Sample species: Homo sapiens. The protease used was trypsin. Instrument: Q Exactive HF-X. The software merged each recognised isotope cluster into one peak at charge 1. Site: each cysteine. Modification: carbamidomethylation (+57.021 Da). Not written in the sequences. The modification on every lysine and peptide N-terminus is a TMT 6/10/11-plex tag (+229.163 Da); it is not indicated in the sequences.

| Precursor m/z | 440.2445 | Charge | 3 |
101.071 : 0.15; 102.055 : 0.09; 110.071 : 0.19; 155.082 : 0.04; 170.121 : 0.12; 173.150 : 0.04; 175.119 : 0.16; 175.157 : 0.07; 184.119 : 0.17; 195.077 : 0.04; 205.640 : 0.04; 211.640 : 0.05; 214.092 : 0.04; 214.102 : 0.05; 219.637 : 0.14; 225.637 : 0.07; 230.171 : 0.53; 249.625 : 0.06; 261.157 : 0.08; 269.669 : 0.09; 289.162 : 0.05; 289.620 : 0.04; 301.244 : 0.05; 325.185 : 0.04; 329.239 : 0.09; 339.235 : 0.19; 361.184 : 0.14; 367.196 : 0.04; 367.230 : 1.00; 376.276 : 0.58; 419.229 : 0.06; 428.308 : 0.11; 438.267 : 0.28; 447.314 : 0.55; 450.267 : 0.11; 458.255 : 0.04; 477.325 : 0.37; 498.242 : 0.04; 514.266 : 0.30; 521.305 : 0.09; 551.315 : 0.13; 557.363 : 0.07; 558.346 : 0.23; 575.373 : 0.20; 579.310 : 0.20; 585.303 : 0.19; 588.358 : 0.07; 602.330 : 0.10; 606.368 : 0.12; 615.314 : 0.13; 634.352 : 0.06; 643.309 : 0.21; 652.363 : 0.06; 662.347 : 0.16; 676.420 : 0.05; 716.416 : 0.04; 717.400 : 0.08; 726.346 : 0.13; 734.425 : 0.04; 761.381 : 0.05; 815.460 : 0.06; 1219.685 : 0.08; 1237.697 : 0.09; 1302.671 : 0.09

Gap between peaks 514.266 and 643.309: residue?
The peaks are 129.043 apart, matching glutamate (E) with residue mass 129.043.

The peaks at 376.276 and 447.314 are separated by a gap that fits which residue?
The residue mass of alanine (A) is 71.037, which matches the gap of 71.038.

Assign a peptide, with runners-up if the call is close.
#1 HM[+15.9949]ETQAK [highly likely, 95%]

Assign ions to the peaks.
immonium Q at 101.071, immonium E at 102.055, immonium H at 110.071, b1(2+) at 184.119, cleaved tag at 230.171, a1 at 339.235, b1 at 367.230, y1 at 376.276, y2 at 447.314, b2-64 at 450.267, b2 at 514.266, y3-18 at 557.363, y3-17 at 558.346, y3 at 575.373, b3-64 at 579.310, a3 at 615.314, b3 at 643.309, y4 at 676.420, b4-18 at 726.346